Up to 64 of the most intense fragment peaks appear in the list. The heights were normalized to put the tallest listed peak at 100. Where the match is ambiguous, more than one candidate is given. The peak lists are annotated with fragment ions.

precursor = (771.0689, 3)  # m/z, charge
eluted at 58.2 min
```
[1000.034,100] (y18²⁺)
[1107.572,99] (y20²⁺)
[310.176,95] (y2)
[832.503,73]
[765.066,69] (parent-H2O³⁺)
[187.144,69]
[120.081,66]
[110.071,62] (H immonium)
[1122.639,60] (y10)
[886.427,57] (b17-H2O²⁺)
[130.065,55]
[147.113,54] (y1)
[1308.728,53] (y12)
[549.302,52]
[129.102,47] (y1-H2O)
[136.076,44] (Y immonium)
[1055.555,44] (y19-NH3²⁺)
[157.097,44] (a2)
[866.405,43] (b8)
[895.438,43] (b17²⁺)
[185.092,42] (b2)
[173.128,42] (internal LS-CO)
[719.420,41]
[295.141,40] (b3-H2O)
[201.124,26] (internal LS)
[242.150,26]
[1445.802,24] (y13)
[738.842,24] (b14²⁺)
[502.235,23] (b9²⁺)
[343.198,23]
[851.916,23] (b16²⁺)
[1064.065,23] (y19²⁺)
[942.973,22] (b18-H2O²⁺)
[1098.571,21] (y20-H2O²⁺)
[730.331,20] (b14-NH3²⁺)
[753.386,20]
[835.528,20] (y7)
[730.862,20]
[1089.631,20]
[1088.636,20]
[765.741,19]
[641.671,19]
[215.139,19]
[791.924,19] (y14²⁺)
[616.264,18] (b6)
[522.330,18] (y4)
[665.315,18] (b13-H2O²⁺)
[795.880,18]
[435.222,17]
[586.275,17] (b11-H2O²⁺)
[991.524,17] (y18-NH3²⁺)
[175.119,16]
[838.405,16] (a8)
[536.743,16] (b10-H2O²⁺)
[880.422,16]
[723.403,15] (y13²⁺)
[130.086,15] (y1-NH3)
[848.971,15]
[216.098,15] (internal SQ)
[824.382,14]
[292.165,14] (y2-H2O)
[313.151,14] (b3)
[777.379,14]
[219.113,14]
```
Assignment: PSQSTDLHHSVGTELLSLVYK, 0.99
Modifications: none | Mass error: -0.3 ppm | From protein: DNA-dependent protein kinase catalytic subunit (PRKDC, P78527) | Location: 1469-1489 | Stretches of unproven order: S4-D6, S10-V11, G12-E14, L18-V19

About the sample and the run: Sample: Homo sapiens. Method used for fragmentation: HCD.